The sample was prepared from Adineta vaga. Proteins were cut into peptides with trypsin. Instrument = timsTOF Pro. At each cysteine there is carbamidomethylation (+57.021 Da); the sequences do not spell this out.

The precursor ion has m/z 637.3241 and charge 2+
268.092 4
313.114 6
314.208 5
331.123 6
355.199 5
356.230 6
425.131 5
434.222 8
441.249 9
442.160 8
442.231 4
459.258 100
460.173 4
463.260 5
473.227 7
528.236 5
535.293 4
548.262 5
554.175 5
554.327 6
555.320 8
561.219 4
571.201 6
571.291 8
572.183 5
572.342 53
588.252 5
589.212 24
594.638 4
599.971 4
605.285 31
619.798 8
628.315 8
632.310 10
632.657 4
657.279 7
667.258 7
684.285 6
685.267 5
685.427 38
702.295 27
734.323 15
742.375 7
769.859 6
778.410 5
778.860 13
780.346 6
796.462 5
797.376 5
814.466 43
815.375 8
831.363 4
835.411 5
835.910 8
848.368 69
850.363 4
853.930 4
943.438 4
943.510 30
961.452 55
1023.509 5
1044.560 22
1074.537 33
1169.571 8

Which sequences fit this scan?
1. NDTEEILPTNK: 0.90

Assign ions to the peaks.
{"y4": 459.26, "y5": 572.34, "y6": 685.43, "y7": 814.47, "y8": 943.51, "y9": 1044.56, "b3": 331.12, "b4": 460.17, "b5": 589.21, "b6": 702.30, "b7": 815.38, "y4-H2O": 441.25, "y4-NH3": 442.23, "y5-H2O": 554.33, "y5-NH3": 555.32, "y7-H2O": 796.46, "y8-H2O++": 463.26, "y10-H2O++": 571.29, "b3-H2O": 313.11, "b4-H2O": 442.16, "b5-H2O": 571.20, "b5-NH3": 572.18, "b6-H2O": 684.29, "b6-NH3": 685.27, "b7-H2O": 797.38, "a5": 561.22, "precursor-H2O++": 628.32, "int TEEI": 473.23}